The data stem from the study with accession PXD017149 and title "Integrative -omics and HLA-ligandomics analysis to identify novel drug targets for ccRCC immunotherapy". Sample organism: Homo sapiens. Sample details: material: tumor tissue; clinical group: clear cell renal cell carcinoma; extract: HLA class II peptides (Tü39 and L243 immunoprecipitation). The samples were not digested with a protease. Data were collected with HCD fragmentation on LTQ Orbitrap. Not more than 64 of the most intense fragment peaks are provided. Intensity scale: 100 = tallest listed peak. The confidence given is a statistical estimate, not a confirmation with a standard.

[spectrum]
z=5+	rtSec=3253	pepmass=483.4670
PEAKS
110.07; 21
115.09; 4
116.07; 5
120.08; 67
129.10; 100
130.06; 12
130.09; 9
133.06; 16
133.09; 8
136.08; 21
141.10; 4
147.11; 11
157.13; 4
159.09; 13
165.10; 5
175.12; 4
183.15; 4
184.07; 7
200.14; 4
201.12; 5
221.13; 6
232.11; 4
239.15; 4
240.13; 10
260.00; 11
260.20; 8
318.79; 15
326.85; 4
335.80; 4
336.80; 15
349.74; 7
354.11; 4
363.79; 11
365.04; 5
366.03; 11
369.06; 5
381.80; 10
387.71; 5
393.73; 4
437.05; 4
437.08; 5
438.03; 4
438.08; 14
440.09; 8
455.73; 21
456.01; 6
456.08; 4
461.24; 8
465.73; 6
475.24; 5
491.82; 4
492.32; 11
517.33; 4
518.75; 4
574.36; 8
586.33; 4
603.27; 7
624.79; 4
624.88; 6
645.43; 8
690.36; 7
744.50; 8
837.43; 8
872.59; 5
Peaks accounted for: 120.08 imm F, 129.10 y1-H2O, 130.09 y1-NH3, 147.11 y1, 159.09 imm W, 200.14 b2, 260.20 y2, 475.24 b7++, 491.82 y8-H2O++, 492.32 y8-NH3++, 517.33 y4, 518.75 b8++, 574.36 y9++, 603.27 int(MREW), 624.79 b10-H2O++, 624.88 y10++, 645.43 y5, 744.50 y6, 872.59 y7
Shortlist:
* AKMREWFSETFQKVKEKLK (99%)
Elemental formula: C111H177N29O29S | Precursor error: -0.1 ppm | Intensity explained: 45% | Protein: Apolipoprotein C-I (APOC1, P02654) | Organism: Homo sapiens | Precursor neutral mass: 2412.299 Da | Order not fixed by the main ion series: A1-K2, M3-F7, F11-Q12, E16-K17